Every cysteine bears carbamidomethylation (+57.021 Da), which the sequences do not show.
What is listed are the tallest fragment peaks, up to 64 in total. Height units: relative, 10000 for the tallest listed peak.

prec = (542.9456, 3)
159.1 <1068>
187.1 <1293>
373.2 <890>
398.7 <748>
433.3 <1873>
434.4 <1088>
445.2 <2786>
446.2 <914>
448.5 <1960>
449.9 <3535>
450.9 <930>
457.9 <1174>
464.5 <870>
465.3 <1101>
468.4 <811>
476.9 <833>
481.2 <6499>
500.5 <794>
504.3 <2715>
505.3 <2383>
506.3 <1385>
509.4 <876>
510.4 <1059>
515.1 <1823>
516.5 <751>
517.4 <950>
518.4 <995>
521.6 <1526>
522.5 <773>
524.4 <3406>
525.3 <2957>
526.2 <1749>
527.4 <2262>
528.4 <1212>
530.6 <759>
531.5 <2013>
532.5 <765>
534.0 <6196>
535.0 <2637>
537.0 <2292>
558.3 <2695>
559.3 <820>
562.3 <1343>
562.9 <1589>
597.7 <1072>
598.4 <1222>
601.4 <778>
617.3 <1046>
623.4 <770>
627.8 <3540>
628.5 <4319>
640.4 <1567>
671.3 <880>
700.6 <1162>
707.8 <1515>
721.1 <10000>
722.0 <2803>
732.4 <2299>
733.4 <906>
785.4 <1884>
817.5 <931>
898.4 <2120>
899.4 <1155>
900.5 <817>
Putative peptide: DAWGRLPVDLAEER
Estimated confidence: 0.99
Alternative assignments: n/a
Theoretical neutral mass: 1625.8162 Da
Precursor error: -0.7 ppm
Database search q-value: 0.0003
Measured neutral mass: 1625.815 Da
Order not shown by the fragments: D1-A2, G4-R5, L6-P7, E12-R14
What each peak is: 159.1 -> Imm-W, 187.1 -> b_2, 373.2 -> b_3, 398.7 -> b_7++, 433.3 -> y_3, 448.5 -> b_8++, 481.2 -> y_12+++, 504.3 -> y_4, 521.6 -> y_9++, 562.3 -> b_10++, 617.3 -> y_5, 627.8 -> y_11++, 721.1 -> y_12++, 732.4 -> y_6, 733.4 -> y_6 isotope

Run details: Experimental condition: run type: standard; material: synthetic tryptic peptide pool. Acquired on Orbitrap Fusion ETD with CID. Fragment masses are of low resolution, good to about 0.5 m/z. These are synthetic peptides, not a digest.